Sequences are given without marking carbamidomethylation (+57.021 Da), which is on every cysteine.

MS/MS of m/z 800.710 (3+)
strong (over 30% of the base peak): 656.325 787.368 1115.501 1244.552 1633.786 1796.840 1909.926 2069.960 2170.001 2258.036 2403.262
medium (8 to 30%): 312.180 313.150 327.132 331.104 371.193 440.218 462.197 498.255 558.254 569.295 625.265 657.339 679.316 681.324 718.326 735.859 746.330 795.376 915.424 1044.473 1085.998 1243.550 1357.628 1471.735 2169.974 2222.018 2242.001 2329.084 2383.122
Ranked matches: {"AASTCIYYLLEAEQMSAWHR": "99%"}
PTMs: only the fixed ones
Elemental formula: C106H158N28O32S2
Calculated monoisotopic mass: 2399.1038 Da
Cleavages seen: 18 of 19
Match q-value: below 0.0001
Taxon: Caulobacter vibrioides
Order not fixed by the main ion series: H19-R20
Identified fragments: y_2 = 312.180; y_3 = 498.255; y_4 = 569.295; y_5 = 656.325; y_6 = 787.368; y_7 = 915.424; y_8 = 1044.473; y_9 = 1115.501; y_9 2+ = 558.254; y_10 = 1244.552; y_11 = 1357.628; y_11 2+ = 679.316; y_12 2+ = 735.859; y_13 = 1633.786; y_14 = 1796.840; y_15 = 1909.926; y_16 = 2069.960; y_17 2+ = 1085.998; y_18 = 2258.036; y_19 = 2329.084; b_4-H2O = 313.150; YY internal = 327.132; IYY internal = 440.218

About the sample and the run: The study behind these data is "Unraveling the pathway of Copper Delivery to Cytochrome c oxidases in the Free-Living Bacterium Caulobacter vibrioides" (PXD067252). Taxonomy: Caulobacter vibrioides NA1000. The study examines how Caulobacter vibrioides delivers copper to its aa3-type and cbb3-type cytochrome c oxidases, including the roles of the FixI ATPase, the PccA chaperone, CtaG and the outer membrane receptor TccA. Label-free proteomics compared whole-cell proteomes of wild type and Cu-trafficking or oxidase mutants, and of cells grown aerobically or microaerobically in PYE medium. Digestion of the proteins employed trypsin. Recorded on timsTOF Pro.